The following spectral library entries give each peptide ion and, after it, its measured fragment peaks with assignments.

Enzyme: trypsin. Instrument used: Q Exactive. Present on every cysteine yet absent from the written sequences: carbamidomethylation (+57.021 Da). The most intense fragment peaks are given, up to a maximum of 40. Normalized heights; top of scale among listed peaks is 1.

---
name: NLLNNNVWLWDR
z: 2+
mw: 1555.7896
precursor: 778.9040
peakList:
  110.072: 0.10
  116.071: 0.04
  120.081: 0.19
  129.102: 0.10
  129.401: 0.04
  130.065: 0.03
  136.076: 0.05
  141.102: 0.03
  155.118: 0.11
  157.134: 0.03
  159.092: 0.13  # immonium W
  172.279: 0.03
  175.119: 0.44  # y1+
  183.113: 0.23
  183.150: 0.04
  185.129: 0.04
  200.140: 1.00  # a2+
  201.124: 0.05
  213.124: 0.03
  213.160: 0.03
  217.083: 0.03
  228.135: 0.49  # b2+
  282.182: 0.05
  290.146: 0.06  # y2+
  304.329: 0.08
  341.219: 0.23  # b3+
  378.166: 0.05
  427.205: 0.03
  476.226: 0.24  # y3+
  500.124: 0.03
  589.310: 0.24  # y4+
  617.299: 0.06
  775.390: 0.41  # y5+
  874.459: 0.11  # y6+
  875.461: 0.11  # y6+ M+1
  988.500: 0.05  # y7+
  1102.541: 0.13  # y8+
  1199.556: 0.04  # y9-NH3+
  1216.585: 0.52  # y9+
  1329.668: 0.17  # y10+
Posterior probability: 0.99

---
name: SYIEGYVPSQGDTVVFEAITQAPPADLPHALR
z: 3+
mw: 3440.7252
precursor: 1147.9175
peakList:
  243.134: 0.10  # IE internal
  251.103: 0.28  # b2+
  300.155: 0.08  # IEG internal
  346.176: 0.08  # b3-H2O+
  350.135: 0.11  # EGY internal
  364.187: 0.10  # b3+
  369.145: 0.06
  419.156: 0.09
  475.219: 0.06  # b4-H2O+
  485.200: 0.11  # PSQGD internal
  493.229: 0.05  # b4+
  532.241: 0.14  # b5-H2O+
  543.806: 0.06  # y10++
  568.236: 0.05
  582.221: 0.09
  593.352: 0.18  # y5+
  667.307: 0.09
  685.318: 0.17  # a6+
  695.305: 0.07  # b6-H2O+
  706.437: 0.34  # y6+
  713.315: 0.15  # b6+
  766.375: 0.06
  784.385: 0.16  # a7+
  794.372: 0.05  # b7-H2O+
  812.383: 0.06  # b7+
  989.552: 0.08  # y9+
  1060.494: 0.06
  1086.606: 1.00  # y10+
  1131.533: 0.10
  1157.644: 0.32  # y11+
  1244.616: 0.06
  1285.701: 0.08  # y12+
  1315.681: 0.05  # y25++
  1386.751: 0.20  # y13+
  1499.837: 0.07  # y14+
  1544.762: 0.09
  1570.872: 0.06  # y15+
  1699.906: 0.05  # y16+
  1846.984: 0.10  # y17+
  1946.052: 0.06  # y18+
Posterior probability: 0.99

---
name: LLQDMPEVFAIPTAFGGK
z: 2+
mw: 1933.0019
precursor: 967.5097
peakList:
  147.113: 0.03  # y1+
  199.108: 0.03  # PT internal
  199.181: 0.24  # a2+
  226.083: 0.03
  227.066: 0.03
  227.103: 0.15  # PE internal
  227.175: 0.13  # b2+
  237.197: 0.03
  242.150: 0.07  # LQ internal
  244.093: 0.36  # QD internal
  247.074: 0.11  # DM internal
  261.119: 0.12
  261.155: 0.13  # y3+
  265.191: 0.03
  298.176: 0.03
  326.171: 0.14  # PEV internal
  355.234: 0.06  # b3+
  357.177: 0.13  # LQD internal
  360.159: 0.14
  375.133: 0.10  # QDM internal
  393.250: 0.08
  408.225: 0.08  # y4+
  470.261: 0.20  # b4+
  471.191: 0.07
  479.262: 0.06  # y5+
  488.218: 0.10  # LQDM internal
  508.277: 0.06
  516.283: 0.03
  525.303: 0.13
  544.277: 0.15  # PEVFA internal
  573.306: 0.05
  580.309: 0.03  # y6+
  657.360: 0.09  # PEVFAI internal
  659.350: 0.07  # y7-H2O+
  677.362: 1.00  # y7+
  790.446: 0.13  # y8+
  861.483: 0.07  # y9+
  1008.552: 0.13  # y10+
  1107.619: 0.03  # y11+
  1333.716: 0.30  # y13+
Posterior probability: 0.99